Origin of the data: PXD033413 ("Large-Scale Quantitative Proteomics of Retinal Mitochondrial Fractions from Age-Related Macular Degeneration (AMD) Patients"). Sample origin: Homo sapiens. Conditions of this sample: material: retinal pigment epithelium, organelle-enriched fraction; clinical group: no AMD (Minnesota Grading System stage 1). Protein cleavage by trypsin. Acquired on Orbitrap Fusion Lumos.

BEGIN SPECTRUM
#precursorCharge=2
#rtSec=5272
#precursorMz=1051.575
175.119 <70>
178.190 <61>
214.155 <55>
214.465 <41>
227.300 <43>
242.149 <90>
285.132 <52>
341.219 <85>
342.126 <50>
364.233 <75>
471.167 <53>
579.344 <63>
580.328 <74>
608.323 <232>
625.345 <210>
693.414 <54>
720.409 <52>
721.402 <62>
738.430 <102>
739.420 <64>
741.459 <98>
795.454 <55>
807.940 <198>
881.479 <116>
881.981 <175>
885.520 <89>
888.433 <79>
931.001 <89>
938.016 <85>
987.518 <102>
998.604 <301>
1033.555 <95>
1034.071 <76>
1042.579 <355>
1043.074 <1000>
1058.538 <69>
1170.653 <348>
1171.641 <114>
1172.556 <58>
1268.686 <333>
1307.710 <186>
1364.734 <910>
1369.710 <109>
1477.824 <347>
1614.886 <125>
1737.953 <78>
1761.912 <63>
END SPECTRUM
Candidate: QLVFHIGHGDLGSPAVLVSR (near certain, 99%)
Modifications: none
Molecular formula: C95H152N28O26
Taxon: Homo sapiens
Neutral mass: 2101.135 Da
Residues whose order the peaks leave open: Q1-L2, G9-D10, G12-S13, P14-S19
Peak assignments:
175.119 → y(1) +R
741.459 → y(7)
885.520 → y(9) +GS
998.604 → y(10) +L
1170.653 → y(12) +GD
1307.710 → y(13) +H
1364.734 → y(14) +G
1477.824 → y(15) +I
739.420 → y(15)++
1614.886 → y(16) +H
807.940 → y(16)++
881.479 → y(17)++ +F
931.001 → y(18)++ +V
242.149 → b(2) +QL
341.219 → b(3) +V
625.345 → b(5) +FH
738.430 → b(6) +I
795.454 → b(7) +G
608.323 → b(5)-NH3
720.409 → b(6)-H2O
721.402 → b(6)-NH3
214.155 → a(2)
1042.579 → p-H2O++
1043.074 → p-NH3++
881.981 → y(17)++ isotope